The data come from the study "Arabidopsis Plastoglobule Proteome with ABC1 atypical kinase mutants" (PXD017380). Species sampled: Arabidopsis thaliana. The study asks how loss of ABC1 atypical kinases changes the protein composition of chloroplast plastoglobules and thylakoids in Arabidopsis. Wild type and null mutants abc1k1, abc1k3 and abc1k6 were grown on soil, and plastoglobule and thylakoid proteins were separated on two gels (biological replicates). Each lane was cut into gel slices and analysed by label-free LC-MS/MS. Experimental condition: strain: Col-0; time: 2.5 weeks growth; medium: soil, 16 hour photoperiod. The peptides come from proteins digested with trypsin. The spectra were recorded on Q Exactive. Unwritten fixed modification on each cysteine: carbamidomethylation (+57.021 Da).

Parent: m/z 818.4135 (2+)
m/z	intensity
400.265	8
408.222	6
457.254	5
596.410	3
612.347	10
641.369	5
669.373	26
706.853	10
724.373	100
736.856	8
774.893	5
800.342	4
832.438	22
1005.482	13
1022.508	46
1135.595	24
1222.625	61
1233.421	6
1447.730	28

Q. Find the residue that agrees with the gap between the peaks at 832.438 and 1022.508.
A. That is a gap of 190.070, so it matches tryptophan (W) with oxidation to kynurenine (residue mass 190.074).

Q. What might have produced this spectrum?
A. STPQSIW[+3.9949]YGPDRPK
Match confidence: 0.90
Other candidates: none found

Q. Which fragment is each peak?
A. 400.265 -> y3, 612.347 -> y5, 669.373 -> y6, 724.373 -> y12++, 736.856 -> b13-NH3++, 774.893 -> y13++, 832.438 -> y7, 1005.482 -> y8-NH3, 1022.508 -> y8, 1135.595 -> y9, 1222.625 -> y10, 1447.730 -> y12

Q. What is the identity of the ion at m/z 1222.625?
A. For m/z 1222.625, the assignment is y10: the last 10 residues (SIWYGPDRPK), charge 1+.

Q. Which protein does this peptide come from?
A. Chlorophyll a-b binding protein 2.4, chloroplastic (LHCB2.4, Q9XF87), residues 44 to 57; the same sequence is also encoded elsewhere (other genes: 8).